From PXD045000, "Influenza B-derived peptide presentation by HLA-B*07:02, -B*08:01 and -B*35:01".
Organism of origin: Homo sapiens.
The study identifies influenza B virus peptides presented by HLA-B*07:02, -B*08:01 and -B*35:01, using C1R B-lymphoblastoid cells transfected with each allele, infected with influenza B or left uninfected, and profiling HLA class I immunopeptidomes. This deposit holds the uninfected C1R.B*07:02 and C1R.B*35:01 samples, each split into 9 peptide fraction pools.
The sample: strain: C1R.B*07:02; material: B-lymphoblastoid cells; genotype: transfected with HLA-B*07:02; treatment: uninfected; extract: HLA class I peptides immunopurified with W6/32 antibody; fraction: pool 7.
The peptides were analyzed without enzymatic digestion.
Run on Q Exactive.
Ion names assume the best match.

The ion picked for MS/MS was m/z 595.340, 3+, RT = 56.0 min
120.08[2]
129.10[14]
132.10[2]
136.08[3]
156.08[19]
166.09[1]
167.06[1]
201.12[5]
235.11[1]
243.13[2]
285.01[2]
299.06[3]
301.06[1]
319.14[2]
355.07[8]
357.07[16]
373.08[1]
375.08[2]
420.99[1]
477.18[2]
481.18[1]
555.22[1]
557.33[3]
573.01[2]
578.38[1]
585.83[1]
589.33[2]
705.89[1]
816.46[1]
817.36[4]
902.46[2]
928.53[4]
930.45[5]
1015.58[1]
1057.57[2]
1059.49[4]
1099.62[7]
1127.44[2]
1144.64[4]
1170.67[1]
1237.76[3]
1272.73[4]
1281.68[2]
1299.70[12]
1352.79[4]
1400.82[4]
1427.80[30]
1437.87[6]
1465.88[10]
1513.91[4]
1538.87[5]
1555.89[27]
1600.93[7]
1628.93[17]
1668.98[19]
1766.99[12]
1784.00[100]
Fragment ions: imm(Y) = 136.08, y(1)+ = 156.08, a(2)+ = 201.12, internal EI = 243.13, y(2)+ = 319.14, y(9)++ = 585.83, precursor-H2O+++ = 589.33, y(11)-NH3++ = 705.89, y(7)+ = 928.53, y(8)+ = 1057.57, y(9)+ = 1170.67, y(10)-H2O+ = 1281.68, y(10)+ = 1299.70, b(11)+ = 1352.79, y(11)+ = 1427.80, a(12)+ = 1437.87, b(12)+ = 1465.88, y(12)-NH3+ = 1538.87, y(12)+ = 1555.89, a(13)+ = 1600.93, b(13)+ = 1628.93, y(13)+ = 1668.98, precursor+ = 1784.00
Assignment: DLKKEIEILRNLYH
Match confidence: firm, 99%
Other contenders: n/a
Mods: none; Molecular formula: C81H134N22O23; Calculated monoisotopic mass: 1782.9992 Da; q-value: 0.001